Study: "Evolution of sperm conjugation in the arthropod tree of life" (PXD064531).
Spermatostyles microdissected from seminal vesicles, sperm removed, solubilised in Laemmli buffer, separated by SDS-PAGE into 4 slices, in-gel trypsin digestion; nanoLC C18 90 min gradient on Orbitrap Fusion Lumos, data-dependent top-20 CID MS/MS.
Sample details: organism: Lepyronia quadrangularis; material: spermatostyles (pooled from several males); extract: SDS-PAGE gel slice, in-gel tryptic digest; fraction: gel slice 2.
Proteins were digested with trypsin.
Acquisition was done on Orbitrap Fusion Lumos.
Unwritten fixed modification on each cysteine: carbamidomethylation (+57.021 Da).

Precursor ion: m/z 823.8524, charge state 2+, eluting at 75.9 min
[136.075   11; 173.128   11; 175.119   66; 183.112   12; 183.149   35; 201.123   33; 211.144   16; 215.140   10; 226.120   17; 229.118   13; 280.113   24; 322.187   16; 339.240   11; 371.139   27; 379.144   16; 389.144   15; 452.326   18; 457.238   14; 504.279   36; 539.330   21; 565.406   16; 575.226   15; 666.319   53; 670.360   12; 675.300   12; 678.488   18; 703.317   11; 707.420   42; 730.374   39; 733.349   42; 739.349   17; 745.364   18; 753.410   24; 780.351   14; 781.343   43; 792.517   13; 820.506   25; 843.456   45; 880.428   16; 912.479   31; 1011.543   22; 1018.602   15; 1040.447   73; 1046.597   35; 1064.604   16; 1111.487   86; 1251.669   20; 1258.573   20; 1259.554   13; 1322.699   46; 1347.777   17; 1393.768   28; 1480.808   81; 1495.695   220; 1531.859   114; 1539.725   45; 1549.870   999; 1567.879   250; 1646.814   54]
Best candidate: EVCFACVDSQEFR, fairly high
PTMs: only the fixed ones
Molecular formula: C69H103N19O24S2
Cleavages seen: 9 of 12
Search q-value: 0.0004
Stretches of unproven order: E1-V2, S9-E11
Fragment ions:
- 175.119: y1
- 201.123: a2
- 229.118: b2
- 322.187: y2
- 371.139: b3-H2O
- 389.144: b3
- 666.319: y5
- 781.343: y6
- 880.428: y7
- 1040.447: y8
- 1111.487: y9
- 1258.573: y10